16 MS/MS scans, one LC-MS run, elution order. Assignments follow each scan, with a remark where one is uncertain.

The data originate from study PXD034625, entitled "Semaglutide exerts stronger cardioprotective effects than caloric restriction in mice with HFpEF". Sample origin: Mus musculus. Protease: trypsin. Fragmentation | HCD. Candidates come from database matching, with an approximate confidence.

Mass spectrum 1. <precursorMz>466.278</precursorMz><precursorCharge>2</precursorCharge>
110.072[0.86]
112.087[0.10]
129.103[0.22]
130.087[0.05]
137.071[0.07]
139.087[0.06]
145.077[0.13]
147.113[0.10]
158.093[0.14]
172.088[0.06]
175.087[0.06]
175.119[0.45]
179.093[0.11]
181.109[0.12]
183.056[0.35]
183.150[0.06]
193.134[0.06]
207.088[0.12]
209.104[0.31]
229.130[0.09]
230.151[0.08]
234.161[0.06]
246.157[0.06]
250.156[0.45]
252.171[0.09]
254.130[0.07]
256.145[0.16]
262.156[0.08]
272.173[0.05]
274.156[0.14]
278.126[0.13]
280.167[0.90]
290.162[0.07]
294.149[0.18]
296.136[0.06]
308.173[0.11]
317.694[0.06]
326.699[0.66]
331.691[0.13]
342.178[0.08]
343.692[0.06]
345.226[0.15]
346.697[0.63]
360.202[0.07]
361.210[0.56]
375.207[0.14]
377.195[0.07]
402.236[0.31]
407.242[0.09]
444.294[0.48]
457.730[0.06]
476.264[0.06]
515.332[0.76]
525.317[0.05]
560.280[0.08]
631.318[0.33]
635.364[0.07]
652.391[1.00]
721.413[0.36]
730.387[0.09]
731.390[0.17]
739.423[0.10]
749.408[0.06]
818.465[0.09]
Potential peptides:
1) IPS[Dehydrated]HAVVAR (confidence 90%)
Formula: C42H70N14O10
Matched intensity: 63%
Order not shown by the fragments: none
Annotation:
110.072,H immonium
112.087,R-NH3 immonium
158.093,y1-NH3
175.119,y1
179.093,int S[Dehydrated]H-CO
181.109,int HA-CO
183.150,a2
193.134,b2-H2O
207.088,int S[Dehydrated]H
209.104,int HA
229.130,y2-NH3
246.157,y2
252.171,a3
262.156,b3-H2O
278.126,int S[Dehydrated]HA
280.167,b3
308.173,int HAV
326.699,y6(2+)
345.226,y3
361.210,y7(2+)
377.195,int S[Dehydrated]HAV
407.242,int HAVV
444.294,y4
515.332,y5
635.364,y6-NH3
652.391,y6
721.413,y7
739.423,b8-H2O
818.465,y8

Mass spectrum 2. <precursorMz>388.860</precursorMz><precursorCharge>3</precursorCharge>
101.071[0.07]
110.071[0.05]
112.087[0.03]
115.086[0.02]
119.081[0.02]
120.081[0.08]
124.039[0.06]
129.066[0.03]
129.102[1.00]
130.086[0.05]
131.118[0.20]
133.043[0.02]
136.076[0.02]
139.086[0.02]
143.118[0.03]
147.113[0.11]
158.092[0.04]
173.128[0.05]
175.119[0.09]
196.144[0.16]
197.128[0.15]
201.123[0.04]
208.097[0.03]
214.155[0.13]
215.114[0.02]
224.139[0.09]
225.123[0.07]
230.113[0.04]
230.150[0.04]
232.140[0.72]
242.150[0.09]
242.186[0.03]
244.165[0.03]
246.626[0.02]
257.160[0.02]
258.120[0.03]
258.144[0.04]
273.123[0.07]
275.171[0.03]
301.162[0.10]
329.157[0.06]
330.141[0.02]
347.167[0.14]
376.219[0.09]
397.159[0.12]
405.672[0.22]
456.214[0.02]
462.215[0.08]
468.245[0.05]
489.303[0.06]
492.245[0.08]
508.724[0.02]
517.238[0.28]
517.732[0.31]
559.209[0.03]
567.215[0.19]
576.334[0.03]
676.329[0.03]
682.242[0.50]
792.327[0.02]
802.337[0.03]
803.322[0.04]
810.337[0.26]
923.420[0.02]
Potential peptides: no peptide assigned

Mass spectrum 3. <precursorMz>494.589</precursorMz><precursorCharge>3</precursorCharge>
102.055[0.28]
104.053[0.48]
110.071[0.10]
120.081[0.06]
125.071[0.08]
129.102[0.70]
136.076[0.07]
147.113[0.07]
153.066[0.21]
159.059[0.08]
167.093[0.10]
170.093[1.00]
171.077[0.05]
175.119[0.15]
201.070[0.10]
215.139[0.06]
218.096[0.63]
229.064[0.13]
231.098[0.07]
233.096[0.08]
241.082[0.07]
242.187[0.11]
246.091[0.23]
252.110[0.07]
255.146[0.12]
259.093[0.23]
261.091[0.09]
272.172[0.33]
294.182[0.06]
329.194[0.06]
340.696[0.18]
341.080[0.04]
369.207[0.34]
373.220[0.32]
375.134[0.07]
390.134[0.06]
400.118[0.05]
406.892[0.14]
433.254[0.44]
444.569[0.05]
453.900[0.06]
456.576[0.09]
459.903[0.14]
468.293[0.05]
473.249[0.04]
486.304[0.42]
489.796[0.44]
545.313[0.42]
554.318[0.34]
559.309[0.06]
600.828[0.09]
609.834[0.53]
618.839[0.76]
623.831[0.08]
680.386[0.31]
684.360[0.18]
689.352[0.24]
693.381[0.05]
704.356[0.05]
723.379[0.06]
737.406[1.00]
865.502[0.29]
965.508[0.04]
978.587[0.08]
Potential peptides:
1) NMEELKGH[Carbamidomethyl]LTPR (confidence 90%)
Formula: C62H104N20O20S
Matched intensity: 71%
Order not shown by the fragments: none
Annotation:
102.055,E immonium
104.053,M immonium
110.071,H immonium
175.119,y1
215.139,int LT
218.096,a2
229.064,b2-NH3
231.098,int EE-CO
233.096,int ME-CO
241.082,int EE-H2O
242.187,int LK
246.091,b2
252.110,int GH[Carbamidomethyl]
255.146,y2-NH3
259.093,int EE
261.091,int ME
272.172,y2
340.696,y5(2+)
369.207,y6(2+)
373.220,y3
375.134,b3
390.134,int MEE
433.254,y7(2+)
456.576,y11(3+)
468.293,y4-H2O
486.304,y4
489.796,y8(2+)
545.313,y9-H2O(2+)
554.318,y9(2+)
609.834,y10-H2O(2+)
618.839,y10(2+)
680.386,y5
684.360,y11(2+)
737.406,y6
865.502,y7
978.587,y8

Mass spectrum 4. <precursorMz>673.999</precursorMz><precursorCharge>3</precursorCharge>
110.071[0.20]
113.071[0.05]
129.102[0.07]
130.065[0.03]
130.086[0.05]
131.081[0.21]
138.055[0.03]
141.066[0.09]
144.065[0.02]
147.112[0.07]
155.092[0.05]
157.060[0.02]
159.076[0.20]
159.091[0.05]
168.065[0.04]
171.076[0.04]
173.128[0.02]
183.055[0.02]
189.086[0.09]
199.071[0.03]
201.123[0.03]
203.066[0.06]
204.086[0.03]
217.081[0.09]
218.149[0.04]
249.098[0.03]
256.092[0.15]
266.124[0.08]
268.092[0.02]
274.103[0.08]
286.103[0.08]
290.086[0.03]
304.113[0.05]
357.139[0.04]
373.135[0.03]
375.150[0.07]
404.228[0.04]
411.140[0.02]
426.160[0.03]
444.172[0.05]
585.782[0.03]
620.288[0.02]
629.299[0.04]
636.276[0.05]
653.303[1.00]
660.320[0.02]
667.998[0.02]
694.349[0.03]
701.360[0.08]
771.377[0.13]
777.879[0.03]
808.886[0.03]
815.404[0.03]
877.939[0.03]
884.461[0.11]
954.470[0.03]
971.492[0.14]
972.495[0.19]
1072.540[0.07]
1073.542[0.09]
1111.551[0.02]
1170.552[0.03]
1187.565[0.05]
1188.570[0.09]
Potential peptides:
1) HQTVLDNTE[Dehydrated]GKNPAEWAK (confidence 55%)
2) HQTVLDNT[Dehydrated]EGKNPAEWAK (confidence 30%)
3) anything else (confidence 15%)
The site of the modification is ambiguous.
Annotation for the leading candidate:
110.071,H immonium
129.102,y1-H2O
130.086,y1-NH3
147.112,y1
159.091,W immonium
201.123,y2-NH3
218.149,y2
249.098,b2-NH3
266.124,b2
404.228,y3
660.320,b12(2+)
667.998,precursor-H2O(3+)
694.349,b6
701.360,y6
777.879,y14(2+)
808.886,b15(2+)
815.404,y7
877.939,y16(2+)
1111.551,y10
1188.570,b11-NH3

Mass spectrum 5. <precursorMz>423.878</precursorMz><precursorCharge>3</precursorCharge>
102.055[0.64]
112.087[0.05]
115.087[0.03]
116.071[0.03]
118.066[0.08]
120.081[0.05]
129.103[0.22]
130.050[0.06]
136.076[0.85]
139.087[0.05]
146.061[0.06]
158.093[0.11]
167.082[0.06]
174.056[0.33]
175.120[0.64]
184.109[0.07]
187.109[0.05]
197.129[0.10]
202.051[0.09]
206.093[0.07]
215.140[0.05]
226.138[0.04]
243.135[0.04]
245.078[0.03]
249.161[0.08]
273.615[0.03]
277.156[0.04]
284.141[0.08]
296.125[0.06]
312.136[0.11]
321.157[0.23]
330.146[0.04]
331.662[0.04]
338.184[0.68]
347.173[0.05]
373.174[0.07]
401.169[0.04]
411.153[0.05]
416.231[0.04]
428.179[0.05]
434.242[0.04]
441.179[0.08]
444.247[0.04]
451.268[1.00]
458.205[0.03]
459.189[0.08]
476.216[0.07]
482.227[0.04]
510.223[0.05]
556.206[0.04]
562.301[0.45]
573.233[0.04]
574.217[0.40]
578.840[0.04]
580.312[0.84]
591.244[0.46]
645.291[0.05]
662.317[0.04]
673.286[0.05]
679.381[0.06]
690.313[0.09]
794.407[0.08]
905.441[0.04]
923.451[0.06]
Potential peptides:
1) W[Dioxidation]KEDVELYR (confidence 90%)
Formula: C57H84N14O19
Matched intensity: 78%
Order not shown by the fragments: W1-K2
Annotation:
102.055,E immonium
112.087,R-NH3 immonium
136.076,Y immonium
158.093,y1-NH3
175.120,y1
215.140,int EL-CO
226.138,y3(2+)
243.135,int EL
245.078,int ED
249.161,int LY-CO
277.156,int LY
296.125,b4(2+)
321.157,y2-NH3
330.146,b2-NH3
338.184,y2
347.173,b2
373.174,int KED
434.242,y3-NH3
451.268,y3
458.205,b3-H2O
459.189,b3-NH3
476.216,b3
562.301,y4-H2O
573.233,b4-H2O
574.217,b4-NH3
580.312,y4
591.244,b4
662.317,a5
673.286,b5-NH3
679.381,y5
690.313,b5
794.407,y6
905.441,y7-H2O
923.451,y7

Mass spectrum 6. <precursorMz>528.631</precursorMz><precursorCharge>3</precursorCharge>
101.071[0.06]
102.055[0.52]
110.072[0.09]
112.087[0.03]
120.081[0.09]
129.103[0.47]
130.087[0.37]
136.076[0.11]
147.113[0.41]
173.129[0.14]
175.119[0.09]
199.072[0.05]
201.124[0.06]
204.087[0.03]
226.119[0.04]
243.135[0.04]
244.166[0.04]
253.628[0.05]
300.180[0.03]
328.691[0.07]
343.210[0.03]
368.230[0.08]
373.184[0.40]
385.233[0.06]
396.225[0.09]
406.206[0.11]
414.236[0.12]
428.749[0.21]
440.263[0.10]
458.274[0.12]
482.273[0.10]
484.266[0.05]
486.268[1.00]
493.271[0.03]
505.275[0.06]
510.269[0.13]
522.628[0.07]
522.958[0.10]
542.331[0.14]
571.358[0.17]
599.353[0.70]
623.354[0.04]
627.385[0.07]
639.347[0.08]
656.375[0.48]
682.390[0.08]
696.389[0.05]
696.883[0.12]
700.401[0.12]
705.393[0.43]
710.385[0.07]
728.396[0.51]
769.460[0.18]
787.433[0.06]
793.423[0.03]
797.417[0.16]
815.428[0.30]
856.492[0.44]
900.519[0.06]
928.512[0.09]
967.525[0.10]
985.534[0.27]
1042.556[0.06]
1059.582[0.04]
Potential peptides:
1) RSELLESLNKD[Dehydrated]AVK (confidence 85%)
2) anything else (confidence 15%)
Formula: C68H118N20O23
Matched intensity: 84%
Order not shown by the fragments: R1-E3, D11-V13
Annotation:
102.055,E immonium
112.087,R-NH3 immonium
129.103,y1-H2O
130.087,y1-NH3
147.113,y1
173.129,int SL-CO
201.124,int SL
226.119,int KD[Dehydrated]
243.135,int EL
300.180,b5(2+)
328.691,y6(2+)
373.184,b3
385.233,y7(2+)
396.225,y4-H2O
414.236,y4
428.749,y8(2+)
458.274,a4
484.266,y9-H2O(2+)
486.268,b4
493.271,y9(2+)
522.628,precursor-H2O(3+)
522.958,precursor-NH3(3+)
542.331,y5
571.358,a5
599.353,b5
639.347,y6-NH3
656.375,y6
700.401,a6
705.393,y13-H2O(2+)
710.385,b6-H2O
728.396,b6
769.460,y7
787.433,a7
797.417,b7-H2O
815.428,b7
856.492,y8
900.519,a8
928.512,b8
967.525,y9-H2O
985.534,y9
1042.556,b9

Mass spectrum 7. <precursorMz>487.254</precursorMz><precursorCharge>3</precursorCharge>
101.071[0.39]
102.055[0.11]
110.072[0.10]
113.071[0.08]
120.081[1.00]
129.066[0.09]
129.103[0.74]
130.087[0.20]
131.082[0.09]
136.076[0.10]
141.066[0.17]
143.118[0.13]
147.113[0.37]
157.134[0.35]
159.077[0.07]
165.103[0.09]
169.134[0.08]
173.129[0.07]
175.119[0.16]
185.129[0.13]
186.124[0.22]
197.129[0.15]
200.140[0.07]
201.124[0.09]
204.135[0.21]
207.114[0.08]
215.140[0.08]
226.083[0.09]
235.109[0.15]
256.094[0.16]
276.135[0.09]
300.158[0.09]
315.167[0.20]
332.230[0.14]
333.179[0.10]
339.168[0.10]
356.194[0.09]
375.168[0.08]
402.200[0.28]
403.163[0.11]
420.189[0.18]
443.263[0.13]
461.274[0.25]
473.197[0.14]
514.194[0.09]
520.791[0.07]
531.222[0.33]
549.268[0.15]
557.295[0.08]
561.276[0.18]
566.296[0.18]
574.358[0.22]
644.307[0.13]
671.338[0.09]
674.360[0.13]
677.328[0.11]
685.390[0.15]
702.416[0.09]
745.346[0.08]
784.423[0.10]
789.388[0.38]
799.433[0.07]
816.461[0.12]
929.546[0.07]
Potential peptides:
1) GTD[Dehydrated]FQLNQLEGKK (confidence 75%)
2) GT[Dehydrated]DFQLNQLEGKK (confidence 10%)
The site of the modification is ambiguous.
Annotation for the leading candidate:
101.071,Q immonium
102.055,E immonium
120.081,F immonium
129.103,y1-H2O
130.087,y1-NH3
131.082,a2
141.066,b2-H2O
147.113,y1
159.077,b2
256.094,b3
300.158,int LEG
315.167,int EGK
332.230,y3
356.194,int QLN
375.168,a4
403.163,b4
443.263,y4-H2O
461.274,y4
514.194,b5-NH3
520.791,y9-NH3(2+)
531.222,b5
574.358,y5
644.307,b6
685.390,y6-NH3
702.416,y6
799.433,y7-NH3
816.461,y7
929.546,y8

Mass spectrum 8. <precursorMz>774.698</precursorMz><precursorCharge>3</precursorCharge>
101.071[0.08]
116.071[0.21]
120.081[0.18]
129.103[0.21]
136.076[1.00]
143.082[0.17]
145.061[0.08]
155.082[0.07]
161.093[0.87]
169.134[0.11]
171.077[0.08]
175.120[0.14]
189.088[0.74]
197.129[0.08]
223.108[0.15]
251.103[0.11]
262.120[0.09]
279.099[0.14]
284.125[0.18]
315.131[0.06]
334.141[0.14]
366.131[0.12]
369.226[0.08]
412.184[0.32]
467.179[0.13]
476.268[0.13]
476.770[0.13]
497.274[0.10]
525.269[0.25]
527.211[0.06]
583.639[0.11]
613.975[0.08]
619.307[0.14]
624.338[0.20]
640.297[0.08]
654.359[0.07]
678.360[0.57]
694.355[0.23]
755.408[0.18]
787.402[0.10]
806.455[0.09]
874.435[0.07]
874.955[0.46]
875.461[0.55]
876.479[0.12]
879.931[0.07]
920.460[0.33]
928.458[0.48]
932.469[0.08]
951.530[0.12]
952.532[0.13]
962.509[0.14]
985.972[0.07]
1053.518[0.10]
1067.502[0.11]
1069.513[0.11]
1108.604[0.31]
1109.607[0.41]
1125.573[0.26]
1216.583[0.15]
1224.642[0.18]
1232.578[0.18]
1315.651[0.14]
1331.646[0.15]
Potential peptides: unknown

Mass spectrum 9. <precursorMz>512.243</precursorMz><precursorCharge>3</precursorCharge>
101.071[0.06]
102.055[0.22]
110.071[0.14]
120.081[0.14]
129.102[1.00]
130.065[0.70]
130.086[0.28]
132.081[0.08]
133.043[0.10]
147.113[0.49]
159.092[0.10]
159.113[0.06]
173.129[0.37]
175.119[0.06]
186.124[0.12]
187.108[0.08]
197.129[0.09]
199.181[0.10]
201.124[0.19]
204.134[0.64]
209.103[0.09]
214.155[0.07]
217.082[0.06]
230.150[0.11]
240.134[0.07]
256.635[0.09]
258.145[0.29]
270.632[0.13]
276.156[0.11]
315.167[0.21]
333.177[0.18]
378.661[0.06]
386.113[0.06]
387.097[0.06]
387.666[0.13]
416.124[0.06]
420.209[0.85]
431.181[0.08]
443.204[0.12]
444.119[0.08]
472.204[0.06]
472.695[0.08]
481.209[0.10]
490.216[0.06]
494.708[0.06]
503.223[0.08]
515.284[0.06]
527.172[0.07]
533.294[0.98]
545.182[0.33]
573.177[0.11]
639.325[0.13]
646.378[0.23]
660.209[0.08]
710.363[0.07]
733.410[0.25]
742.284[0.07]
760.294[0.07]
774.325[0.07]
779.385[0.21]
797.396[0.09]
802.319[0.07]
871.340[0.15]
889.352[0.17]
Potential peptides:
1) TKC[Carbamidomethyl]D[Dehydrated]EWSIISEGK (confidence 65%)
2) TKC[Carbamidomethyl]DE[Dehydrated]WSIISEGK (confidence 20%)
3) anything else (confidence 15%)
The site of the modification is ambiguous.
Annotation for the leading candidate:
102.055,E immonium
129.102,y1-H2O
130.086,y1-NH3
133.043,C(cam) immonium
147.113,y1
159.092,W immonium
173.129,int SI-CO
186.124,y2-H2O
187.108,y2-NH3
201.124,int SI
204.134,y2
217.082,int SE
230.150,b2
258.145,y5-H2O(2+)
315.167,y3-H2O
333.177,y3
387.097,int C[Carbamidomethyl]D[Dehydrated]E
420.209,y4
515.284,y5-H2O
533.294,y5
573.177,int C[Carbamidomethyl]D[Dehydrated]EW
646.378,y6
733.410,y7
774.325,a6
802.319,b6
871.340,b7-H2O
889.352,b7

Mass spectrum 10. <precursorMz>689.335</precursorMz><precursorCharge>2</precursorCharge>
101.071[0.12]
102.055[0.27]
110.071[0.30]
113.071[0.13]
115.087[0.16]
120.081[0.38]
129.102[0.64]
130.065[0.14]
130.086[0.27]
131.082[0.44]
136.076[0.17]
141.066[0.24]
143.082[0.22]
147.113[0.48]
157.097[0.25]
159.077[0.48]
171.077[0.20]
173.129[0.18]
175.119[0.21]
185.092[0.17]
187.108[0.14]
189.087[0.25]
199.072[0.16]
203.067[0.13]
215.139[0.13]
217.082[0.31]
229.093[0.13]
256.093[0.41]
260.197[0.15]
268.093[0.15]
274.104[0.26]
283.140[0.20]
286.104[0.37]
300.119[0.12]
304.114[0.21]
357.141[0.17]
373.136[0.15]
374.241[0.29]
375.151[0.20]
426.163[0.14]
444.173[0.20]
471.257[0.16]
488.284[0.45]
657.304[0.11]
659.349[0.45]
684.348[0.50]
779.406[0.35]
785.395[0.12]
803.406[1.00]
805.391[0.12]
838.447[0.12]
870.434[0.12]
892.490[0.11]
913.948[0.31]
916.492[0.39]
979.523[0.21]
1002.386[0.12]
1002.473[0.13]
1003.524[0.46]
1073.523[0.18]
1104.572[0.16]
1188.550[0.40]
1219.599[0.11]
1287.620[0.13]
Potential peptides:
1) ASDTSIT[Formyl]WNNLK (confidence 90%)
Formula: C59H92N16O22
Matched intensity: 55%
Order not shown by the fragments: A1-S2, T7-W8
Annotation:
129.102,y1-H2O
130.086,y1-NH3
131.082,a2
141.066,b2-H2O
147.113,y1
159.077,b2
171.077,int TS-H2O
189.087,int TS
199.072,int DT-H2O
203.067,int SD
217.082,int DT
229.093,int NN
256.093,b3-H2O
260.197,y2
274.104,b3
286.104,int SDT-H2O
304.114,int SDT
357.141,b4-H2O
374.241,y3
375.151,b4
444.173,b5-H2O
471.257,y4-NH3
488.284,y4
785.395,y6-H2O
803.406,y6
916.492,y7
1003.524,y8
1104.572,y9
1219.599,y10

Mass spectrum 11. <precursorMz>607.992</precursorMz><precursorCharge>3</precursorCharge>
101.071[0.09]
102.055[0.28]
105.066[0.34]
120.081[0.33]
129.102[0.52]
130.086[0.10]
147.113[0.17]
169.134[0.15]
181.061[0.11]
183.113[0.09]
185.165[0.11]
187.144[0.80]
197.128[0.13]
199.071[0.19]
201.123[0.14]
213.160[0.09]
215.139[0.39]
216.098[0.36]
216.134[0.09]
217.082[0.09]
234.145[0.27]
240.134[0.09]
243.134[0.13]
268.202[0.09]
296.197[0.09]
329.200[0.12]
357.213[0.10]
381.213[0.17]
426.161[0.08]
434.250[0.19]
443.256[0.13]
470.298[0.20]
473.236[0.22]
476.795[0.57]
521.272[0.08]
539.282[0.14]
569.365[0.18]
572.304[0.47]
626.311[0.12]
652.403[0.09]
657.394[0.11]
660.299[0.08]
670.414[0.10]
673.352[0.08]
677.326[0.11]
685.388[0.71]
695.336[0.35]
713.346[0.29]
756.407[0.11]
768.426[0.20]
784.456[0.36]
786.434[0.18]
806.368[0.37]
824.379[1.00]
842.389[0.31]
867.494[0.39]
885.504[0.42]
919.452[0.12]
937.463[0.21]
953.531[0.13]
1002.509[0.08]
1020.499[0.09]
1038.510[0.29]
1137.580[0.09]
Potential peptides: no reliable match

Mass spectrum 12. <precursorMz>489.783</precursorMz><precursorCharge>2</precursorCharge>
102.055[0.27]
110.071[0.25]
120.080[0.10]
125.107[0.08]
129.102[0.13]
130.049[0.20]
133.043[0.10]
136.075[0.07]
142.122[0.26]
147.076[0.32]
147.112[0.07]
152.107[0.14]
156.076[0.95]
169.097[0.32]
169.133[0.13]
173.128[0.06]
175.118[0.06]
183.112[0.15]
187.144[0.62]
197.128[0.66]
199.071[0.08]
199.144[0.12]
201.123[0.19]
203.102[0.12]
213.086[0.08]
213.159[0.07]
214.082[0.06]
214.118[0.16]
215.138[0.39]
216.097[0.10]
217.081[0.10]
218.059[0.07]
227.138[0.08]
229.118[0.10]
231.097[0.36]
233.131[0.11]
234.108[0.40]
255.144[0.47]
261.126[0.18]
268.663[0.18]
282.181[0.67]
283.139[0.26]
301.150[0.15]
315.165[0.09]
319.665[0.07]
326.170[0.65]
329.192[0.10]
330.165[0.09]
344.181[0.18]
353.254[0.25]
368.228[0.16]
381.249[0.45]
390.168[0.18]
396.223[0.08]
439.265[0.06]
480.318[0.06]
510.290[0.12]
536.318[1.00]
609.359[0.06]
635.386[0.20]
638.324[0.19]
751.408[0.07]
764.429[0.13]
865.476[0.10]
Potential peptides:
1) LTEVPALVH (confidence 99%)
Formula: C45H75N11O13
Matched intensity: 63%
Peptide ends: one end was not made by the enzyme
Order not shown by the fragments: none
Annotation:
102.055,E immonium
110.071,H immonium
156.076,y1
169.097,int PA
187.144,a2
197.128,b2-H2O
201.123,int EV-CO
203.102,int TE-CO
213.086,int TE-H2O
213.159,int LV
215.138,b2
229.118,int EV
231.097,int TE
255.144,y2
268.663,y5(2+)
282.181,int PAL
326.170,b3-H2O
330.165,int TEV
344.181,b3
368.228,y3
381.249,int VPAL
439.265,y4
536.318,y5
635.386,y6
764.429,y7
865.476,y8

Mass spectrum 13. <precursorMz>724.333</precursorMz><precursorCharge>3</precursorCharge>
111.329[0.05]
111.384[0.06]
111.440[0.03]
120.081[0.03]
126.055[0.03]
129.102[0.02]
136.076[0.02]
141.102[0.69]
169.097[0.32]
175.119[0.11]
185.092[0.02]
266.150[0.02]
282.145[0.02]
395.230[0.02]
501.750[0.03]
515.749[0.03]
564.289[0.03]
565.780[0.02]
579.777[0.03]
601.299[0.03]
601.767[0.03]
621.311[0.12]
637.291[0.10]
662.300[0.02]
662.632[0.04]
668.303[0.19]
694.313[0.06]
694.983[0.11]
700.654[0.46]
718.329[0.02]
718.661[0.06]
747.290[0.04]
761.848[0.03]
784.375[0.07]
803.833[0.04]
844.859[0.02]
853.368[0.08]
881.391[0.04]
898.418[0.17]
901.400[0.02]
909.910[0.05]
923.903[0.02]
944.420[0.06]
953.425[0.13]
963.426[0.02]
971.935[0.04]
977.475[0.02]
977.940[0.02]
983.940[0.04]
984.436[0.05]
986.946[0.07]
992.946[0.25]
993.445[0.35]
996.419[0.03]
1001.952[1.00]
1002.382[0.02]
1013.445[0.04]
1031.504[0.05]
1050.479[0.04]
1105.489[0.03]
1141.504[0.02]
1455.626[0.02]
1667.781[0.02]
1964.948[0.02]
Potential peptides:
1) APPSIVLGQEQDNYGGGFQR with a calcium ion in place of two protons (+37.947 Da) (unlocalised) (confidence 90%)
Annotation:
120.081,F immonium
136.076,Y immonium
141.102,a2
169.097,b2
175.119,y1
185.092,int PS
266.150,b3
282.145,int PPS
395.230,int PPSI
564.289,y5
621.311,y6
668.303,y18(3+)
700.654,y19(3+)
718.329,precursor-H2O(3+)
718.661,precursor-NH3(3+)
747.290,y13(2+)
784.375,y7
803.833,y14(2+)
844.859,y15-NH3(2+)
853.368,y15(2+)
881.391,y8-NH3
898.418,y8
901.400,y16-NH3(2+)
909.910,y16(2+)
944.420,y17-H2O(2+)
953.425,y17(2+)
992.946,y18-H2O(2+)
993.445,y18-NH3(2+)
996.419,y9-NH3
1001.952,y18(2+)
1013.445,y9
1050.479,y19(2+)
1141.504,y10

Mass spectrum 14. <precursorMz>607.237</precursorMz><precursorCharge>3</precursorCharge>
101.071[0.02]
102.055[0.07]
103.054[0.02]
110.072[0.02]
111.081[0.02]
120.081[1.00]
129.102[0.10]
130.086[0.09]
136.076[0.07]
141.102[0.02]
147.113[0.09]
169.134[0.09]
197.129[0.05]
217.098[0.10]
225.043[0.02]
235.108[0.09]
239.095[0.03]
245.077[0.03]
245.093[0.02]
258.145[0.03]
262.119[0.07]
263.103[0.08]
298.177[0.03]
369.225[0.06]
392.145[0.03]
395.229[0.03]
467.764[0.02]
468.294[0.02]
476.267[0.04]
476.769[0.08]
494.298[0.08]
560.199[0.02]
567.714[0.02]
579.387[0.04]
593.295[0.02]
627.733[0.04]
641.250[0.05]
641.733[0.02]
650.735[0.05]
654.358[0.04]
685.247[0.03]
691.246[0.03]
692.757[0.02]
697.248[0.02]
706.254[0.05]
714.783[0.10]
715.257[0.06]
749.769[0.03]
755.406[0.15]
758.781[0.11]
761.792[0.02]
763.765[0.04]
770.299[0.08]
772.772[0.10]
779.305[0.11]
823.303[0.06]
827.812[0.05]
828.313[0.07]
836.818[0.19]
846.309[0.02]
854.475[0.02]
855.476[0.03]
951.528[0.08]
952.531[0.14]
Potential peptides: unknown

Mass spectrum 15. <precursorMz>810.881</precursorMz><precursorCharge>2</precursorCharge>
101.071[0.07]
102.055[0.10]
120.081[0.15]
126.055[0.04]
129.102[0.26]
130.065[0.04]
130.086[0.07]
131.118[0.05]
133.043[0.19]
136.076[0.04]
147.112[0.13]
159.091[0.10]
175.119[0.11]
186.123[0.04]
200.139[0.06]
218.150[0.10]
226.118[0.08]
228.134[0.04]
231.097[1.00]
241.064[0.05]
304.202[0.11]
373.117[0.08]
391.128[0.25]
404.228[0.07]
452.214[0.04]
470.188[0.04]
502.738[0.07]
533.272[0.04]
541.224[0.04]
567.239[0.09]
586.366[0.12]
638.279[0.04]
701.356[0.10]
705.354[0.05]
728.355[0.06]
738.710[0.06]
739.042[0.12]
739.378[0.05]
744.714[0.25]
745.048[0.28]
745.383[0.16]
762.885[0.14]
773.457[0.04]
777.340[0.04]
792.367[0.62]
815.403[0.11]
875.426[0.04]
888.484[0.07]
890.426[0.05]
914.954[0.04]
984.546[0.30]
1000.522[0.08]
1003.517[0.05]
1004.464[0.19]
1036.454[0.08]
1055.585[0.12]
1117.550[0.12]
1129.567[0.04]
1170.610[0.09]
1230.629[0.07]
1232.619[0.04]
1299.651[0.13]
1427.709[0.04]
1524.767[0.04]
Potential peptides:
1) NLKQEDFELLC[Carbamidomethyl]PD (confidence 99%)
Formula: C70H109N17O25S
Matched intensity: 34%
Peptide ends: one end was not made by the enzyme
Order not shown by the fragments: N1-L2, K3-D6, P12-D13
Annotation:
101.071,Q immonium
102.055,E immonium
120.081,F immonium
133.043,C(cam) immonium
200.139,a2
228.134,b2
231.097,y2
373.117,y3-H2O
391.128,y3
502.738,b8(2+)
728.355,b6
875.426,b7
1004.464,b8
1117.550,b9
1230.629,b10

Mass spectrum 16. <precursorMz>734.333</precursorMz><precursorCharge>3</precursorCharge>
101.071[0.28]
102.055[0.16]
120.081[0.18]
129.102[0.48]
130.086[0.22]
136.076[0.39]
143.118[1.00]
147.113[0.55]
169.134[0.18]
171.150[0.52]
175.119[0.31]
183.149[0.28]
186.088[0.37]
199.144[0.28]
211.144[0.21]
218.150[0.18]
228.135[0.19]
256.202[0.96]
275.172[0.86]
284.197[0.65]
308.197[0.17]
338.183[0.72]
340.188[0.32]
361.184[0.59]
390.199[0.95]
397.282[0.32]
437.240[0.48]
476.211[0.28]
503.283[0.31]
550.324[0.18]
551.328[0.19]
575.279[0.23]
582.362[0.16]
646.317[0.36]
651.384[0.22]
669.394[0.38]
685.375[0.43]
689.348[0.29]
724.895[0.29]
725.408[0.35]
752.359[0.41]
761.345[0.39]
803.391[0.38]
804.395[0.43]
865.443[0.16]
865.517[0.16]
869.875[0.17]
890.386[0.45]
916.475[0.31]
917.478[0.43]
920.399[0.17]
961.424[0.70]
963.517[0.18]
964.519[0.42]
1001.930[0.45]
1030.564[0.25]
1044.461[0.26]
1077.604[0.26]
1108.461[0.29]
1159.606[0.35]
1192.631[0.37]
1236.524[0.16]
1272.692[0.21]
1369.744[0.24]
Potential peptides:
1) VVYTC[Carbamidomethyl]DDGYQLLGEIDYR and a sodium ion in place of a proton (+21.982 Da), position not fixed by the fragments (confidence 40%)
2) anything else (confidence 60%)
Annotation:
101.071,Q immonium
102.055,E immonium
136.076,Y immonium
171.150,a2
175.119,y1
199.144,b2
338.183,y2
752.359,y6
865.443,y7
869.875,y14(2+)
920.399,y15(2+)
1001.930,y16(2+)